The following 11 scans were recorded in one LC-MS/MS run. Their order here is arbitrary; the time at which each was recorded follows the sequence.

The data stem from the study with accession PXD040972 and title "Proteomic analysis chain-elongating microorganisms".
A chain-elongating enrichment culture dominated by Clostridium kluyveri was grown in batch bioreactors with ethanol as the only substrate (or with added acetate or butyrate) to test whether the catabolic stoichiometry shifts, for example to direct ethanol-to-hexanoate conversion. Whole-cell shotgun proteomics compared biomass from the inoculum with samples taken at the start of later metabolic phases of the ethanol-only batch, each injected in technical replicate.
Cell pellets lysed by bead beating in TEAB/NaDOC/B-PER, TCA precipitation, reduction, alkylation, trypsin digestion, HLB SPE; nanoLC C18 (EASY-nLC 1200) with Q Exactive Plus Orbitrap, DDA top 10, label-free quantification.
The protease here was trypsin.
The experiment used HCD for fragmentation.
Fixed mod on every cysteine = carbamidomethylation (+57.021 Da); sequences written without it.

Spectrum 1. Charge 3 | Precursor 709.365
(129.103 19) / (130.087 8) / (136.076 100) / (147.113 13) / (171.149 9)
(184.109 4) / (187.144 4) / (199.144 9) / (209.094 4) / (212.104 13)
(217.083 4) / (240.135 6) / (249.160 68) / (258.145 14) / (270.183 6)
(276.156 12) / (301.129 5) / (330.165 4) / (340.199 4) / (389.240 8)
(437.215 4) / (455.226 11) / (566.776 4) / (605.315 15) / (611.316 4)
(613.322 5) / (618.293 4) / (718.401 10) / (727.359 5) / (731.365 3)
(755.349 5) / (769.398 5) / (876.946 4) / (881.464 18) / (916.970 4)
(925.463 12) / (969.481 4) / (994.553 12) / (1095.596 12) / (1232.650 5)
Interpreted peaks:
y1	147.113
y2	276.156
y3	389.240
y5	605.315
y6	718.401
y7	881.464
y8	994.553
y9	1095.596
y10	1232.650
y14²⁺	876.946
y15²⁺	925.463
b9²⁺	566.776
y1-H2O	129.103
y1-NH3	130.087
y2-H2O	258.145
b15-H2O²⁺	916.970
a2	249.160
int. PN-CO	184.109
int. PN	212.104
int. SE	217.083
int. YH	301.129
int. ISE	330.165
int. PNK	340.199
int. PNKD	455.226
int. PNKDY	618.293
int. PNKDYH	755.349
immonium Y	136.076
First choice: LYPNKDYHTLYISEIEK
Confidence: firm, 99%
tR = 76.3 min

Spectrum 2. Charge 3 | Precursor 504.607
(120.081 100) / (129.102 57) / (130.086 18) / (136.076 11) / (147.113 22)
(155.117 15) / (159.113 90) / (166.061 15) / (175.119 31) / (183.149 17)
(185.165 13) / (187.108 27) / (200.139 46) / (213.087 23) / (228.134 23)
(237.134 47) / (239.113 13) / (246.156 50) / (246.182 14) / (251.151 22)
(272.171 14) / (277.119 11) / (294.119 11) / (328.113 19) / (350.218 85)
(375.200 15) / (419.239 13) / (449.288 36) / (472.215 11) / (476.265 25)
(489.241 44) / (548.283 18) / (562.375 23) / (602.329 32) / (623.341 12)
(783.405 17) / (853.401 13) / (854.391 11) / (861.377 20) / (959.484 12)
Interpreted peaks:
y1	147.113
y2	246.182
y5	623.341
y7	853.401
b2	237.134
b3	350.218
b4	449.288
b5	562.375
y1-H2O	129.102
y1-NH3	130.086
int. PDD	328.113
immonium F	120.081
First choice: VHLVLPDDTEFVK
Confidence: firm, 99%
tR = 86.0 min

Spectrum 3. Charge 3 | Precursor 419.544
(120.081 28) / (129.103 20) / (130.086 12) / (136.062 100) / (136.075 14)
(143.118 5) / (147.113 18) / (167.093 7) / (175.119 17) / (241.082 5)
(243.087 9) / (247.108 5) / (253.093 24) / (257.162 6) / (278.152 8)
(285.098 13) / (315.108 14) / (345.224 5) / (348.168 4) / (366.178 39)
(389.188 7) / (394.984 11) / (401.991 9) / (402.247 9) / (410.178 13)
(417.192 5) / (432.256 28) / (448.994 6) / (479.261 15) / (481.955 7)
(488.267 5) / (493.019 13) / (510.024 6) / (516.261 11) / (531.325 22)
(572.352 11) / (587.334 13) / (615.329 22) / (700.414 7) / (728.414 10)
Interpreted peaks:
y1	147.113
y2	278.152
b2	253.093
b3	366.178
b4	479.261
y1-H2O	129.103
y1-NH3	130.086
y3-H2O	389.188
b3-H2O	348.168
First choice: DHLLLEEEMK
Confidence: firm, 99%
Looks chimeric with: MREVVIVSAVR/3 at m/z 420.25, with y1 175.119, y3 345.224, b3 417.192, y4 432.256, b4 516.261, y5 531.325, b5 615.329, b6 728.414
tR = 57.8 min

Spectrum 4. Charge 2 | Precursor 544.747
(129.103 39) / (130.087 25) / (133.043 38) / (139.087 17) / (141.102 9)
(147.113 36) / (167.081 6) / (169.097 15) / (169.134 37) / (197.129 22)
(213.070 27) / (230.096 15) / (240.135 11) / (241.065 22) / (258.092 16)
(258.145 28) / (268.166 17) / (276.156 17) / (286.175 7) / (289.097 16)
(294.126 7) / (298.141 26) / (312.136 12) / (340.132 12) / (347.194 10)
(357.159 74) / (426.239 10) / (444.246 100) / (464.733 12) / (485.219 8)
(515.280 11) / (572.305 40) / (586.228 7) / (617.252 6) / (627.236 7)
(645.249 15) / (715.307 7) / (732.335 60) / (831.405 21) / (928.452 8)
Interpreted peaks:
y1	147.113
y2	276.156
y3	347.194
y4	444.246
y5	515.280
y5²⁺	258.145
y6	572.305
y7	732.335
y8	831.405
y9	928.452
y9²⁺	464.733
b2	258.092
b3	357.159
b6	645.249
y1-H2O	129.103
y1-NH3	130.087
y4-H2O	426.239
y7-NH3	715.307
b6-H2O	627.236
a1	133.043
a2	230.096
a6	617.252
int. AP-CO	141.102
int. AP	169.097
int. PV-CO	169.134
int. PV	197.129
int. APA	240.135
int. CGA	289.097
int. PAE	298.141
int. PVCGA	485.219
First choice: CPVCGAPAEK
Confidence: firm, 99%
tR = 12.2 min

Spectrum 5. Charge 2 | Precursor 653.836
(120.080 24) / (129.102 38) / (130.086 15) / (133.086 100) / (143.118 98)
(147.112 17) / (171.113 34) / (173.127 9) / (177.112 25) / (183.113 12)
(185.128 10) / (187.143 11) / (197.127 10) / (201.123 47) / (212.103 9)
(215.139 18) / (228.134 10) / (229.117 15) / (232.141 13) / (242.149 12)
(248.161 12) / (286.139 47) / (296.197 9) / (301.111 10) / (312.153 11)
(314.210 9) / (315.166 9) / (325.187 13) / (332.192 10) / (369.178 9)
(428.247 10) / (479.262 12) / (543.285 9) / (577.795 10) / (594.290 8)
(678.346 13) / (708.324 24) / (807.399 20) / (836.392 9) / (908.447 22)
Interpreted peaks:
y1	147.112
y3	332.192
y4	479.262
y5	594.290
y6	708.324
y7	807.399
y8	908.447
b2	171.113
b3	286.139
y1-H2O	129.102
y1-NH3	130.086
y2-NH3	201.123
y3-NH3	315.166
a2	143.118
int. LT-CO	187.143
int. LT-H2O	197.127
int. LT	215.139
int. ID	229.117
int. LTVN	428.247
immonium F	120.080
First choice: GIDLTVNDFNAK
Confidence: firm, 99%
tR = 77.9 min

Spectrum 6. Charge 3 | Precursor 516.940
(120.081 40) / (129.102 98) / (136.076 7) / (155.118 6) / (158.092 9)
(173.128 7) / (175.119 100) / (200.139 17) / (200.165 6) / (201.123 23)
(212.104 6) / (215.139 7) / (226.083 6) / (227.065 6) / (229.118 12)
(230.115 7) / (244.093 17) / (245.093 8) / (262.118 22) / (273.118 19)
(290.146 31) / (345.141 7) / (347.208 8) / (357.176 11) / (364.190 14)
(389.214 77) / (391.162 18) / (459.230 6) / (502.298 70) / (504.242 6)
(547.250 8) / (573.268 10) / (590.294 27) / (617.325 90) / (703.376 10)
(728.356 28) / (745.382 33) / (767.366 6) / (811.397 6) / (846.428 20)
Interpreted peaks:
y1	175.119
y2	290.146
y3	389.214
y4	502.298
y5	617.325
y6	745.382
y7	846.428
b2	200.139
b3	347.208
b5	590.294
b6	703.376
y1-NH3	158.092
y2-NH3	273.118
y6-NH3	728.356
y6-H2O²⁺	364.190
b5-NH3	573.268
int. DL-CO	201.123
int. TQ-H2O	212.104
int. LT	215.139
int. NE-H2O	226.083
int. DL	229.118
int. TQ	230.115
int. NE	244.093
int. FN	262.118
int. TQD	345.141
int. NEL	357.176
int. FNE	391.162
int. FNEL	504.242
immonium F	120.081
First choice: AKFNELTQDLVDR
Confidence: firm, 98%
tR = 72.1 min

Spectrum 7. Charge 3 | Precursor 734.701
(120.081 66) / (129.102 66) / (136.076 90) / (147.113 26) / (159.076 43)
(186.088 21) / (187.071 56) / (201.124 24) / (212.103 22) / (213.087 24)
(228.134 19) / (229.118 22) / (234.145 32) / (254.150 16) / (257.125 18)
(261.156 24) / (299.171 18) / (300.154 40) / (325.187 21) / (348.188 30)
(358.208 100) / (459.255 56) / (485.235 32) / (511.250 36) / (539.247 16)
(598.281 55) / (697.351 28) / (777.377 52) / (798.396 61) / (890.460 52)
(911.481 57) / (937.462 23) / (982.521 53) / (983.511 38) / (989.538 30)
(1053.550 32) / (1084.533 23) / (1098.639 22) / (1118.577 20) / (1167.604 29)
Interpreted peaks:
y1	147.113
y2	261.156
y3	358.208
y4	459.255
y8	937.462
y9	1084.533
b7	777.377
b8	890.460
b9	989.538
b10	1118.577
y1-H2O	129.102
y10-H2O²⁺	598.281
b3-H2O²⁺	120.081
int. VT	201.124
int. PN	212.103
int. DL	229.118
immonium Y	136.076
First choice: KAGYDLEIVEFTDYVTPNK
Confidence: firm, 99%
tR = 107.0 min

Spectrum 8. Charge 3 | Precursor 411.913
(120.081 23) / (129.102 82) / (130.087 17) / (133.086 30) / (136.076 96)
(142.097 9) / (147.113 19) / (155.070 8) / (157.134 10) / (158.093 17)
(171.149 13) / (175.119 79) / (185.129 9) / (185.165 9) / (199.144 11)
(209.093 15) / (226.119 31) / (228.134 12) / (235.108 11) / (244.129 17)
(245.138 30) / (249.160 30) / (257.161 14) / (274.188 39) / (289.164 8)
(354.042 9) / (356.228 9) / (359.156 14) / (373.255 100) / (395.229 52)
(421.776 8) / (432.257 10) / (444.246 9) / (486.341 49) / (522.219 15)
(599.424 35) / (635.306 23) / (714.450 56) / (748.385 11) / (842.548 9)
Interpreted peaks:
y1	175.119
y2	274.188
y3	373.255
y4	486.341
y5	599.424
y6	714.450
y7	842.548
y7²⁺	421.776
b5	635.306
b6	748.385
y1-NH3	158.093
y2-NH3	257.161
y3-NH3	356.228
a2	249.160
int. VV-CO	171.149
int. VV	199.144
int. DK	244.129
int. DKD	359.156
int. YDKD	522.219
immonium Y	136.076
First choice: LYDKDIIVVR
Confidence: firm, 99%
tR = 55.1 min

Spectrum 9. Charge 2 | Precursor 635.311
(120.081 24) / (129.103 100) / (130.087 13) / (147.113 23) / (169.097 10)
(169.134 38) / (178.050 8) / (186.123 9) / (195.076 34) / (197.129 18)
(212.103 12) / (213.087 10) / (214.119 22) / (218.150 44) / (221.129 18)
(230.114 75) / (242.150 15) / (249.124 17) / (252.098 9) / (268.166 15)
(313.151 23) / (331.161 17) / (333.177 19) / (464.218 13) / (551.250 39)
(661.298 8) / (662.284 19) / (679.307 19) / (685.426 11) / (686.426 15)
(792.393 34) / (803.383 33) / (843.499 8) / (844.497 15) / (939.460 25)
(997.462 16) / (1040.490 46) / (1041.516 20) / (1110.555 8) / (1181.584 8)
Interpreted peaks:
y1	147.113
y2	218.150
y3	333.177
y4	464.218
y5	551.250
y6	679.307
y7	792.393
y8	939.460
b2	230.114
b3	331.161
y1-H2O	129.103
y1-NH3	130.087
y6-H2O	661.298
y6-NH3	662.284
b2-H2O	212.103
b2-NH3	213.087
b3-H2O	313.151
int. TF-CO	221.129
int. LQ	242.150
int. TF	249.124
immonium F	120.081
First choice: TQTFLQSMDAK
Confidence: firm, 99%
tR = 59.1 min

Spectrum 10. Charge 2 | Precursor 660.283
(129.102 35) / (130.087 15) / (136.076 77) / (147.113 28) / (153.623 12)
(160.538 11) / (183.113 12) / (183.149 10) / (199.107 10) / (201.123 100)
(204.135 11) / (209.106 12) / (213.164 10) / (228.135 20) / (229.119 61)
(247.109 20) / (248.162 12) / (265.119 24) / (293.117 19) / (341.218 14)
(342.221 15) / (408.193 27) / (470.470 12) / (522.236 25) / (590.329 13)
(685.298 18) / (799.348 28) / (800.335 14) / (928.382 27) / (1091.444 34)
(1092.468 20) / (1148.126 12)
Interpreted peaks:
y1	147.113
y2	248.162
y3	408.193
y4	522.236
y5	685.298
y6	799.348
y7	928.382
y8	1091.444
b2	229.119
y1-H2O	129.102
y1-NH3	130.087
a2	201.123
int. EY-CO	265.119
int. EY	293.117
immonium Y	136.076
First choice: VEYENYNCTK
Confidence: firm, 99%
tR = 28.1 min

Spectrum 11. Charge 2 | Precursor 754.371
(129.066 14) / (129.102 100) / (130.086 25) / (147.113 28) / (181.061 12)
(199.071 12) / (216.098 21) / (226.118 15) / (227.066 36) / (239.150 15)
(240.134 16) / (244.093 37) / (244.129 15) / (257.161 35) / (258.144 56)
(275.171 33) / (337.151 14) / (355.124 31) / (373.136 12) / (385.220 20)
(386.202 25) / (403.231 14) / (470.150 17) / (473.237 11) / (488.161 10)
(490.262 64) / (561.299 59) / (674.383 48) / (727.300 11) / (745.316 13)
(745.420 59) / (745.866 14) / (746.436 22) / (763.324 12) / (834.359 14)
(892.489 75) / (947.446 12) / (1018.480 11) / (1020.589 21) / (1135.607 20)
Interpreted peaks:
y1	147.113
y2	275.171
y3	403.231
y4	490.262
y5	561.299
y6	674.383
y7	745.420
y8	892.489
y9	1020.589
y10	1135.607
b3	373.136
b4	488.161
b6	763.324
b7	834.359
b8	947.446
b9	1018.480
y1-H2O	129.102
y1-NH3	130.086
y2-H2O	257.161
y2-NH3	258.144
y3-H2O	385.220
y3-NH3	386.202
y4-NH3	473.237
b2-H2O	227.066
b3-H2O	355.124
b4-H2O	470.150
b6-H2O	745.316
precursor-NH3²⁺	745.866
int. SQ	216.098
int. DQ	244.093
int. DK	244.129
First choice: EDQDKFALASQQK
Confidence: firm, 99%
tR = 29.7 min